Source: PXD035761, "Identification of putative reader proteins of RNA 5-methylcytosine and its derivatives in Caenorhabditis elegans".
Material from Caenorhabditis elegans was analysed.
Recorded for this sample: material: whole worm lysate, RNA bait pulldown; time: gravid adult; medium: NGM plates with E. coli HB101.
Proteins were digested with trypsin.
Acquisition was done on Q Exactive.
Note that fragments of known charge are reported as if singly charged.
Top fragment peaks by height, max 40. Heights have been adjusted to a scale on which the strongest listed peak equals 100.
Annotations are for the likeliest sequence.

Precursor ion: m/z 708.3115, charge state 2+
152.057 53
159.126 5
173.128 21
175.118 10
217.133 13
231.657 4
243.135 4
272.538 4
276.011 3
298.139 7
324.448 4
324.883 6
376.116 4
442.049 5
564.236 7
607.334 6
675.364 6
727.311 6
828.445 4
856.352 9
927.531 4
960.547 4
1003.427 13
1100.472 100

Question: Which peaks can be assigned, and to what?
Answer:
175.118 y1
564.236 y4
727.311 y5
856.352 y6
1003.427 y7
1100.472 y8
298.139 b3-H2O

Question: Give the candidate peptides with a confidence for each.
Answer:
1) DSLPFEYEMER, 99%

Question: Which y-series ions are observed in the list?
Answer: y1, y4, y5, y6, y7 and y8.

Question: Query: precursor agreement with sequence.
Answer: Using the theoretical m/z of 708.3110, one obtains an error of +0.7 ppm.